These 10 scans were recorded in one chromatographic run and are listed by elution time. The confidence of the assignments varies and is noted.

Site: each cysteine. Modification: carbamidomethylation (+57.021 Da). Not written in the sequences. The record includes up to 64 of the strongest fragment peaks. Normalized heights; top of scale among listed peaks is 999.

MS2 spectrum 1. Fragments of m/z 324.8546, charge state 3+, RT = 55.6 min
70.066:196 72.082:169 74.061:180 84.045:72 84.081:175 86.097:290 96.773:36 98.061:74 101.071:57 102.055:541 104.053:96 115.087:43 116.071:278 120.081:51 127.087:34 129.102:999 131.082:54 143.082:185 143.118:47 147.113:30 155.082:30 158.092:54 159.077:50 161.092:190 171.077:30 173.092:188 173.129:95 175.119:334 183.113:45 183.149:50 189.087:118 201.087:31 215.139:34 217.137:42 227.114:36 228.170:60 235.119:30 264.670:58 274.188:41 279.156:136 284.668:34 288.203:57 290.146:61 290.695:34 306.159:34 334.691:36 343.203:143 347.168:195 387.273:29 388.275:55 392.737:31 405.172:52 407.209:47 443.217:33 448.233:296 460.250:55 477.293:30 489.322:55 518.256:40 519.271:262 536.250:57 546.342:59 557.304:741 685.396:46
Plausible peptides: {"STVKPLGDR": "confident, 99%"}
Annotation:
imm(P) 70.066
imm(V) 72.082
imm(T) 74.061
imm(K-NH3) 84.081
imm(L/I) 86.097
y1-NH3 158.092
a2 161.092
b2-H2O 171.077
y1 175.119
b2 189.087
y5 2+ 279.156
y2 290.146
y6-NH3 2+ 334.691
y6 2+ 343.203
y3 347.168
y7 2+ 392.737
y4 460.250
y5 557.304
y6 685.396

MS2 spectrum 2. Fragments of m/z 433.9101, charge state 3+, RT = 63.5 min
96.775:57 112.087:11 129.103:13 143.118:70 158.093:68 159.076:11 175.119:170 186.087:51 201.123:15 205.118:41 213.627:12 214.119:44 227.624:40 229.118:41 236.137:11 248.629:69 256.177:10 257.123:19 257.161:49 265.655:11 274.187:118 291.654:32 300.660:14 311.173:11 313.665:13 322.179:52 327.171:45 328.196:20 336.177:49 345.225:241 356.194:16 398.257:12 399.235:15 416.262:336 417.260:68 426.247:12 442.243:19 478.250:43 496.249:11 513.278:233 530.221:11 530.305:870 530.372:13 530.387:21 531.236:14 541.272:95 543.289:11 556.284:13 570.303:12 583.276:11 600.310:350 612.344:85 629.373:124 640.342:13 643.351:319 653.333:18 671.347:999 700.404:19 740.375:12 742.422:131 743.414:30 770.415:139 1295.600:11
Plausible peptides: {"VRGETGAVNAAVR": "confident, 99%"}
Annotation:
imm(R-NH3) 112.087
y1-NH3 158.093
internal TG 159.076
y1 175.119
internal NA 186.087
internal VN 214.119
b2 256.177
internal NAA 257.123
y2-NH3 257.161
y5 2+ 265.655
y2 274.187
b6-H2O 2+ 291.654
b6 2+ 300.660
b7-H2O 2+ 327.171
y3-NH3 328.196
b7 2+ 336.177
y3 345.225
internal AVNA 356.194
y4-NH3 399.235
y4 416.262
b4 442.243
b10 2+ 478.250
y5-NH3 513.278
y5 530.305
b5 543.289
b6 600.310
y6-NH3 612.344
y6 629.373
a7 643.351
b7-H2O 653.333
b7 671.347
y7 700.404
a8 742.422
b8 770.415

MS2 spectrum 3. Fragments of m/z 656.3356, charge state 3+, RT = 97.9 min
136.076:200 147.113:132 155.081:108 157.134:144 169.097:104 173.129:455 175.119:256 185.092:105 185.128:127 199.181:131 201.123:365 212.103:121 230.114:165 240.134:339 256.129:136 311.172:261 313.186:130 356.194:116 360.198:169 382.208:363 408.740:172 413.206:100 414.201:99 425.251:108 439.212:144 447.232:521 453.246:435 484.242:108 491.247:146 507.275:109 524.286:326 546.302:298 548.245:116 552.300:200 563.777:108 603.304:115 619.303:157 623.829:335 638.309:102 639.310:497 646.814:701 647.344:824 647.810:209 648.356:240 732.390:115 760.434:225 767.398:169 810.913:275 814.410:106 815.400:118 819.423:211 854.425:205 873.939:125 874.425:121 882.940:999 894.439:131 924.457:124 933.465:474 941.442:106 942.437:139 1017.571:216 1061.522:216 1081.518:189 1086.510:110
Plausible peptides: {"VTGSSGNTDQGSLITVSGGAR at M+3": "probable, 90%"}
Annotation:
a2 173.129
y1 175.119
b2 201.123
b3-H2O 240.134
y4 360.198
b5-H2O 414.201
y5 447.232
y6 546.302
y7 647.344
y8 760.434
y11 1017.571

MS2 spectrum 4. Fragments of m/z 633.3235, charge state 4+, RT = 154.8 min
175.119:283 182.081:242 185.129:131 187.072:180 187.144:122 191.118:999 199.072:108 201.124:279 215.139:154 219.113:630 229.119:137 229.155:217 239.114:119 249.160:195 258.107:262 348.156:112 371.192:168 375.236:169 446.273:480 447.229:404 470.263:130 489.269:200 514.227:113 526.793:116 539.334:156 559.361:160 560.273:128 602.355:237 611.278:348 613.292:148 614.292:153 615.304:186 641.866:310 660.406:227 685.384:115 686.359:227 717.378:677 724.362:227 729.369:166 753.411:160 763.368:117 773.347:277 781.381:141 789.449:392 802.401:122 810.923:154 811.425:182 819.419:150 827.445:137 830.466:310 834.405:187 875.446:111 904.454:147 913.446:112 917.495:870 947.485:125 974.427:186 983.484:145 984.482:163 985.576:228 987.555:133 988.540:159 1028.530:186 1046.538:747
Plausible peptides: {"THDSIGLGEDGPTHQPVETIASLR": "confident, 99%"}
Annotation:
y1 175.119
b2 239.114
y3 375.236
y4 446.273
y5 559.361
b6 611.278
y6 660.406
b7 724.362
y14 2+ 753.411
b8-H2O 763.368
b15 2+ 773.347
b8 781.381
y7 789.449
y15-NH3 2+ 802.401
y15 2+ 810.923
y15 2+ isotope 811.425
y16 2+ 875.446
y9 985.576

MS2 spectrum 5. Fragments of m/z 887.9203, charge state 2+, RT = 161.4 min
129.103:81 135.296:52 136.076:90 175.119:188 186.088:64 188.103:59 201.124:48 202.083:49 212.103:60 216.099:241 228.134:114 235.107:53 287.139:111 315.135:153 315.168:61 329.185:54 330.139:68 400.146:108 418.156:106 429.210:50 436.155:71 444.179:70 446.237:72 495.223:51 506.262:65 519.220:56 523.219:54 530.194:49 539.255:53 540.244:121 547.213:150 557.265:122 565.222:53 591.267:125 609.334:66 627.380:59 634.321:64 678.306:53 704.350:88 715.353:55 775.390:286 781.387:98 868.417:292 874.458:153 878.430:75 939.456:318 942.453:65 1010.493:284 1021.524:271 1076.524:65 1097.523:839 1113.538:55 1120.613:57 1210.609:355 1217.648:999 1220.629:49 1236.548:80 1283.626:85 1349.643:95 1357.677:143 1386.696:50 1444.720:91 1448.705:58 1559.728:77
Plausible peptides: {"NTDSFISAASFQETTR": "confident, 99%"}
Annotation:
y1 175.119
a2 188.103
internal IS 201.124
b2 216.099
internal SF 235.107
b4-H2O 400.146
b4 418.156
y4 506.262
b5-H2O 547.213
b5 565.222
y5 634.321
b6 678.306
y6 781.387
y7 868.417
y8 939.456
y9 1010.493
y10 1097.523
y11 1210.609
y12 1357.677
y13 1444.720
y14 1559.728

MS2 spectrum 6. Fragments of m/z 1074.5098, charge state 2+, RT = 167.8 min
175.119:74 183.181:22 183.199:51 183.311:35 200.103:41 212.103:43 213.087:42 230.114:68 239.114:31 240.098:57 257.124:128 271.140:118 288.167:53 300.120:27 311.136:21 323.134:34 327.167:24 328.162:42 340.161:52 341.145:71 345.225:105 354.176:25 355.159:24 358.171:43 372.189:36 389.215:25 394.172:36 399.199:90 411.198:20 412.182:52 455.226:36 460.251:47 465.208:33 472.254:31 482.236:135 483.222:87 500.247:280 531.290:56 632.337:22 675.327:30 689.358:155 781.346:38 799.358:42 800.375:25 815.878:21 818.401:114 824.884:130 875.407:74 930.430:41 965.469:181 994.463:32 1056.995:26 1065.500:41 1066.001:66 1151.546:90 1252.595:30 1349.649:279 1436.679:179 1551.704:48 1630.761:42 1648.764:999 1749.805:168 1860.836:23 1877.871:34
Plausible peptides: {"AAQQTPESPSWFEGTADAVR": "confident, 99%"}
Annotation:
y1 175.119
internal AQ 200.103
internal QT-H2O 212.103
internal QT 230.114
internal QQ 257.124
b3 271.140
internal QTP 327.167
internal AQQ 328.162
internal QQT-H2O 340.161
y3 345.225
internal QQT 358.171
b4 399.199
internal QQTP 455.226
y4 460.251
a5 472.254
b5-H2O 482.236
b5-NH3 483.222
b5 500.247
y5 531.290
y6 632.337
y7 689.358
y15-H2O 2+ 815.878
y8 818.401
y15 2+ 824.884
y16 2+ 875.407
y17-H2O 2+ 930.430
y9 965.469
y18-H2O 2+ 994.463
parent-H2O 2+ 1065.500
parent-H2O 2+ isotope 1066.001
y10 1151.546
y14 1551.704
y15-H2O 1630.761
y15 1648.764
y16 1749.805
y17-NH3 1860.836
y17 1877.871

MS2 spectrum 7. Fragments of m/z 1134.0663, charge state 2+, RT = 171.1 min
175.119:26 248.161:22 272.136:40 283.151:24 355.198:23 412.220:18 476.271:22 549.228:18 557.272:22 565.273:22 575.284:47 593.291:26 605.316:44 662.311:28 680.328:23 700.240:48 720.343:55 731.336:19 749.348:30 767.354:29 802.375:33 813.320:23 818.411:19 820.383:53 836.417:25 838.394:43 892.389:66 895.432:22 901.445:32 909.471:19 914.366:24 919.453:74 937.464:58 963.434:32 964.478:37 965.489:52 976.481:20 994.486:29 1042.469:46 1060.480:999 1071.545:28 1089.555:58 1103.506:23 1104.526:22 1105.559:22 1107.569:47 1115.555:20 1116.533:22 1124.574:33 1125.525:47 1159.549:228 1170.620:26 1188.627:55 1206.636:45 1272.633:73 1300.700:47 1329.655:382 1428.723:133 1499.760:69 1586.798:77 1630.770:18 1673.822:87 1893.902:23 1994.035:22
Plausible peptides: {"GLTTGYESAVAIPSAGDAEDLTK at M+1": "possible, 55%", "GLTTGYSEAVAIPSAGDAEDLTK at M+1": "unlikely, 20%", "another sequence or form": "unlikely, 25%"}
The order of two neighbouring residues is in doubt.
Annotation (top candidate):
y2 248.161
b4-H2O 355.198
b5-H2O 412.220
y4 476.271
b6-H2O 575.284
b6 593.291
y5 605.316
y11 1103.506
b14-H2O 1329.655
y17 1673.822
y19 1893.902

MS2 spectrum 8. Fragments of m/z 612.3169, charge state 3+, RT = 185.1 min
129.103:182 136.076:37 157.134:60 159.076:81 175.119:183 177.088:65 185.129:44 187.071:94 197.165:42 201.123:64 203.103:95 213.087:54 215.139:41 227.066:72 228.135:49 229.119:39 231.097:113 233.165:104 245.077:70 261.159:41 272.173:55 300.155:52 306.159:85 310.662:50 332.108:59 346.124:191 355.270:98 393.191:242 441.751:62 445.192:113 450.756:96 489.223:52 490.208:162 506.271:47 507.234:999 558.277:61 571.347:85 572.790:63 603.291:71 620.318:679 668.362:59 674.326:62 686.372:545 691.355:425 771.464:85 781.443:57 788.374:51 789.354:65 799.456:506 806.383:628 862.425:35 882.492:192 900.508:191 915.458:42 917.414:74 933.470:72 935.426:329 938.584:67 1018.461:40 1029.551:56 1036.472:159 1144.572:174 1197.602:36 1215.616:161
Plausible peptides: {"KLLTDDITEDALNSMR": "confident, 99%"}
Annotation:
internal AL-CO 157.134
internal DA-CO 159.076
y1 175.119
internal AL 185.129
internal DA 187.071
internal DI-CO 201.123
internal TE-CO 203.103
internal TE-H2O 213.087
internal LT 215.139
internal ED-H2O 227.066
internal LN 228.135
internal DI 229.119
internal TE 231.097
internal ED 245.077
internal DAL 300.155
y2 306.159
y5 2+ 310.662
internal TDD 332.108
internal TED 346.124
b3 355.270
y3 393.191
b8-H2O 2+ 441.751
internal LTDD 445.192
b8 2+ 450.756
y4-H2O 489.223
y4-NH3 490.208
b9-H2O 2+ 506.271
y4 507.234
b5 571.347
b10 2+ 572.790
y5-NH3 603.291
y5 620.318
b6-H2O 668.362
y6-NH3 674.326
b6 686.372
y6 691.355
a7 771.464
b7-H2O 781.443
y7-H2O 788.374
y7-NH3 789.354
b7 799.456
y7 806.383
b8-H2O 882.492
b8 900.508
y8-H2O 917.414
y8 935.426
y9-H2O 1018.461
b9 1029.551
y9 1036.472
b10 1144.572
b11-H2O 1197.602
b11 1215.616

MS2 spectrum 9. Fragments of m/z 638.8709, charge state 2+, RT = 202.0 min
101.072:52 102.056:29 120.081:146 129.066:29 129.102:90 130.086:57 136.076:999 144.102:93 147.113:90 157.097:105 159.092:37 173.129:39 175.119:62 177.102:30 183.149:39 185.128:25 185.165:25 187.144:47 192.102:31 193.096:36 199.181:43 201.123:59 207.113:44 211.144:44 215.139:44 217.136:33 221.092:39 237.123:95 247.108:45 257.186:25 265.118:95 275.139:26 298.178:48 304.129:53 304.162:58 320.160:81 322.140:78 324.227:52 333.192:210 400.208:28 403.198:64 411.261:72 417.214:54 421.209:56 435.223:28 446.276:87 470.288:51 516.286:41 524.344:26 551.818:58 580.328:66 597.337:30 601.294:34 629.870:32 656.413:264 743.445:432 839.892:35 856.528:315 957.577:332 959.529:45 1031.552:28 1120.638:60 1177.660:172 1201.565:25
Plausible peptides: {"VGYTLSPLLWK": "confident, 99%"}
Annotation:
a2 129.102
y1-NH3 130.086
imm(Y) 136.076
y1 147.113
b2 157.097
imm(W) 159.092
internal LS-CO 173.129
internal PL-CO 183.149
internal TL-CO 187.144
internal GY-CO 193.096
internal LS 201.123
internal PL 211.144
internal TL 215.139
internal GY 221.092
internal YT-CO 237.123
internal YT-H2O 247.108
internal YT 265.118
internal LSP 298.178
internal GYT-H2O 304.129
b3 320.160
internal GYT 322.140
internal PLL 324.227
y2 333.192
b4-H2O 403.198
internal LSPL 411.261
b4 421.209
internal GYTL 435.223
y3 446.276
y8-H2O 2+ 470.288
b5-H2O 516.286
y9-H2O 2+ 551.818
y10-H2O 2+ 580.328
parent-H2O 2+ 629.870
y5 656.413
y6 743.445
y7 856.528
y8 957.577
y9 1120.638
y10 1177.660

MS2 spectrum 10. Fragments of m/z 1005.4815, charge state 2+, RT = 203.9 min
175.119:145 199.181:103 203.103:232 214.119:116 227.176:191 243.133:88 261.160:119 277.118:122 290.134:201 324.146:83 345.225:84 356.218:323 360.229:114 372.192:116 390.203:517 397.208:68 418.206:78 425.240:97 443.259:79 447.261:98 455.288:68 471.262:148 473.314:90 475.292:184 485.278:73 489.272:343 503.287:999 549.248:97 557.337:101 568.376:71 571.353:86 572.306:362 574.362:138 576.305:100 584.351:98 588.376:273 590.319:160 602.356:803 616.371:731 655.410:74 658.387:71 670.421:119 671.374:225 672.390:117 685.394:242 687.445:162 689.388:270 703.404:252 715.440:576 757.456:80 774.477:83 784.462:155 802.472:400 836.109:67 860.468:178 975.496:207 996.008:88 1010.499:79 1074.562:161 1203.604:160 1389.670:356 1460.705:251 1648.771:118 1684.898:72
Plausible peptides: {"AAAFGMAGEEVDGMDVLAVR at M+1": "confident, 99%"}
Annotation:
y1 175.119
b3 214.119
y3 345.225
b5 418.206
b6 549.248
y8 860.468
y9 975.496
y10 1074.562
y11 1203.604
y13 1389.670
y14 1460.705
y16 1648.771

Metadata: Recorded for this sample: organism: Synechococcus; treatment: cyanophage infection. The proteins had been digested by trypsin. Run on Q Exactive, fragmented with HCD.